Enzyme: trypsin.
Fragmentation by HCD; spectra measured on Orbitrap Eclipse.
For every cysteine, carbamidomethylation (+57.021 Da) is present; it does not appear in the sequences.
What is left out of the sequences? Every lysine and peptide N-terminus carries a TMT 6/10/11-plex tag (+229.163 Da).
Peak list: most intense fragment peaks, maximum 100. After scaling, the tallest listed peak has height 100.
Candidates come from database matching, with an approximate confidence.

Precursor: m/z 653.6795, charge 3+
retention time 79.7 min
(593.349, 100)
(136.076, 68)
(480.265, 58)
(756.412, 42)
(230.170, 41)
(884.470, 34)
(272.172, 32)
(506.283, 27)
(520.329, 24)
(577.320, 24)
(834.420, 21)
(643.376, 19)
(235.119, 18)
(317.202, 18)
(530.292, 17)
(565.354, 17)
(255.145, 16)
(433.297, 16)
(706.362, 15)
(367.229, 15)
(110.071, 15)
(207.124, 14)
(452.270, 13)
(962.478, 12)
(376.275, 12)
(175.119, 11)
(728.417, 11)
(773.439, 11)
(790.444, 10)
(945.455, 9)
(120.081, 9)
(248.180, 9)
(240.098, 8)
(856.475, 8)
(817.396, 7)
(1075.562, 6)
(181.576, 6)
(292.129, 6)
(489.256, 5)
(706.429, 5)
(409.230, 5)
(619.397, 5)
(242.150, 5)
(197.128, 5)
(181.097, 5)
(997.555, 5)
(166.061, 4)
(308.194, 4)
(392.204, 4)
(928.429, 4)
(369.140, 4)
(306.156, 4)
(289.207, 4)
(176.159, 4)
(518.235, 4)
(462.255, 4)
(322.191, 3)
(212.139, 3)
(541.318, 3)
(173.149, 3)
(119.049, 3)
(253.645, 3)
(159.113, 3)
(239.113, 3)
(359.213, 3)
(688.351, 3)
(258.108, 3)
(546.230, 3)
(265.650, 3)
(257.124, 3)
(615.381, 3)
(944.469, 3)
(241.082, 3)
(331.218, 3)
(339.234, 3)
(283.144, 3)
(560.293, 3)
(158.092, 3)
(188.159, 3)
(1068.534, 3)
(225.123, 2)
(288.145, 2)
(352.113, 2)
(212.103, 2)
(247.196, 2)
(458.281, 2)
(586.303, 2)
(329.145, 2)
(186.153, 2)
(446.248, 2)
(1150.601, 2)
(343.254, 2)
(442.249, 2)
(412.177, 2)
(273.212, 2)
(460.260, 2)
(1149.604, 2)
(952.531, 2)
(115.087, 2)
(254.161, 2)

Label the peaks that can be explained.
110.071 [imm H], 136.076 [imm Y], 158.092 [y1-NH3], 175.119 [y1], 207.124 [int(PH-CO)], 230.170 [cleaved tag], 235.119 [int(PH)], 240.098 [int(QE-H2O)], 242.150 [int(QL)], 253.645 [y4++], 254.161 [y2-H2O], 255.145 [y2-NH3], 257.124 [int(QQ)], 258.108 [int(QE)], 272.172 [y2], 289.207 [a1], 292.129 [int(YQ)], 306.156 [int(APH)], 317.202 [b1], 329.145 [int(QEA)], 392.204 [y3-NH3], 409.230 [y3], 452.270 [a2], 462.255 [b2-H2O], 480.265 [b2], 489.256 [y4-NH3], 506.283 [y4], 560.293 [y5-NH3], 565.354 [a3], 577.320 [y5], 593.349 [b3], 688.351 [y6-H2O], 706.362 [y6], 728.417 [a4], 756.412 [b4], 817.396 [y7-NH3], 834.420 [y7], 856.475 [a5], 884.470 [b5], 944.469 [y8-H2O], 945.455 [y8-NH3], 962.478 [y8], 997.555 [b6], 1075.562 [y9]

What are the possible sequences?
SYLYQLQQEAPHPR (near certain)
Likely also present: HYLFYDGESVSGK, charge 3, m/z 654.01; its peaks: 376.275 [y1], 433.297 [y2], 520.329 [y3], 530.292 [b2], 619.397 [y4], 643.376 [b3], 706.429 [y5], 790.444 [b4], 1068.534 [b6]